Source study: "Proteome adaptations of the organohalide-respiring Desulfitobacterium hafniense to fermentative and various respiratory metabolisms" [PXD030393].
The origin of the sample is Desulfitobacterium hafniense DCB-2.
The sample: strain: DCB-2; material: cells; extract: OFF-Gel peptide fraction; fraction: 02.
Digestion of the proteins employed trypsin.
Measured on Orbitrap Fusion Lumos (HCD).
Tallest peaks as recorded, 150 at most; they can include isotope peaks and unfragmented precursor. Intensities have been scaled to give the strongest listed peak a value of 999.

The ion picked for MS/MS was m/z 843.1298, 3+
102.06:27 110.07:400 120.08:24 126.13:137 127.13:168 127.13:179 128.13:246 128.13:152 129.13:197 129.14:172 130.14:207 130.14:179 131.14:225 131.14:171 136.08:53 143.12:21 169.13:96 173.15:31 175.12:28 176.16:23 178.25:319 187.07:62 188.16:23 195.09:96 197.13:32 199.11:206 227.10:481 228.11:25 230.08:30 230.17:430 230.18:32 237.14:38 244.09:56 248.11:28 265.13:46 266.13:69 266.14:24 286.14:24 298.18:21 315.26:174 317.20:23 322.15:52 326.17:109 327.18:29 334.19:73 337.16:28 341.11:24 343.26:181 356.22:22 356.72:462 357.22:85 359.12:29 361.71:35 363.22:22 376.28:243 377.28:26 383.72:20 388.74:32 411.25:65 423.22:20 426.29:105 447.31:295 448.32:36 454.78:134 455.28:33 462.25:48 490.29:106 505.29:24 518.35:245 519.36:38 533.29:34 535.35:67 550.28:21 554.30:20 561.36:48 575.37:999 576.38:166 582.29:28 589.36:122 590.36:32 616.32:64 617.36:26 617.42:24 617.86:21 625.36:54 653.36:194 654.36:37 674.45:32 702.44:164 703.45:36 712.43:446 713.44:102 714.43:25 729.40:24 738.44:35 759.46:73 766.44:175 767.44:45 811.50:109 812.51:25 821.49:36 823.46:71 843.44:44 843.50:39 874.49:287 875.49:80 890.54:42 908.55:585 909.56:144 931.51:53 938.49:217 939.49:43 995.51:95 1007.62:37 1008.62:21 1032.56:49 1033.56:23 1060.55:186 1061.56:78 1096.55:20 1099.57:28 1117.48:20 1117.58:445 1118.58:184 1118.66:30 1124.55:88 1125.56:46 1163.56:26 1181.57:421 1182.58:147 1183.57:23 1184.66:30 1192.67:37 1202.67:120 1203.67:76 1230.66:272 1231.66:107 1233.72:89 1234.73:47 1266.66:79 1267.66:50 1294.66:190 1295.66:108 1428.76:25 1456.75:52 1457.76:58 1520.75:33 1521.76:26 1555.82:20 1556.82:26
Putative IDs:
#1 [TMT6plex]-IM[Oxidation]YLGDGEGLPEVPVHGAAK[TMT6plex] (99%)
Chemical formula: C108[13C]8H185N25[15N]2O33S; Theoretical neutral mass: 2526.3558 Da; Precursor mass error: +4.7 ppm; Share of listed intensity explained: 88%; Backbone bonds with an ion: 18 of 19; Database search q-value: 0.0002; Protein match: NADH-quinone oxidoreductase subunit N (nuoN, B8FRJ7); Protein positions: 444-463; Protein's organism: Desulfitobacterium hafniense
Peak labels: 575.37 = y4, 908.55 = y7, 227.10 = int. PE, 356.72 = y5 2+, 712.43 = y5, 1117.58 = b9-CH4SO, 230.17 = cleaved tag, 1181.57 = b9, 110.07 = immonium H, 447.31 = y2, 874.49 = b6-CH4SO, 1230.66 = b10-CH4SO, 128.13 = tag reporter, 518.35 = y3, 376.28 = y1, 131.14 = tag reporter, 938.49 = b6, 130.14 = tag reporter, 199.11 = int. PE-CO, 129.13 = tag reporter, 653.36 = b3, 1294.66 = b10, 1060.55 = b8-CH4SO, 1118.58 = b9-CH4SO 13C, 343.26 = b1, 127.13 = tag reporter, 130.14 = tag reporter, 766.44 = b4, 315.26 = a1, 129.14 = tag reporter, 131.14 = tag reporter, 127.13 = tag reporter, 576.38 = y4 13C, 702.44 = b4-CH4SO, 128.13 = tag reporter, 1182.58 = b9 13C, 909.56 = y7 13C, 126.13 = tag reporter, 454.78 = y7 2+, 589.36 = b3-CH4SO, 326.17 = int. PEV, 811.50 = y6, 1295.66 = b10 13C, 1231.66 = b10-CH4SO 13C, 490.29 = b2, 426.29 = b2-CH4SO, 713.44 = y5 13C, 195.09 = int. HG, 169.13 = int. VP-CO, 995.51 = b7, 1233.72 = y10, 1124.55 = b8, 357.22 = y5 2+ 13C, 875.49 = b6-CH4SO 13C, 1266.66 = a10, 1061.56 = b8-CH4SO 13C, 334.19 = int. PVH, 759.46 = b5-CH4SO, 823.46 = b5, 266.13 = int. HGA, 187.07 = int. GE, 1457.76 = b12-CH4SO 13C, 244.09 = int. GEG, 625.36 = a3, 931.51 = b7-CH4SO, 136.08 = immonium Y, 1456.75 = b12-CH4SO, 1267.66 = a10 13C, 462.25 = int. PVHGA, 1234.73 = y10 13C, 1125.56 = b8 13C, 767.44 = b4 13C, 939.49 = b6 13C, 237.14 = int. VH, 519.36 = y3 13C, 654.36 = b3 13C, 1007.62 = y8, 448.32 = y2 13C, 703.45 = b4-CH4SO 13C, 738.44 = a4, 533.29 = int. PVHGAA, 1520.75 = b12, 455.28 = y7 2+ 13C, 590.36 = b3-CH4SO 13C, 197.13 = int. VP, 230.08 = int. GDG, 1118.66 = y9-H2O, 359.12 = int. GDGE, 327.18 = int. PEV 13C, 337.16 = int. HGAA, 102.06 = immonium E, 377.28 = y1 13C, 1163.56 = b9-H2O, 1521.76 = b12 13C, 617.36 = y10 2+, 1556.82 = b13-CH4SO 13C, 228.11 = int. PE 13C, 286.14 = int. LGD, 1183.57 = b9 13C2, 1008.62 = y8 13C, 617.86 = y10 2+ 13C, 1096.55 = a8, 423.22 = int. PEVP, 1555.82 = b13-CH4SO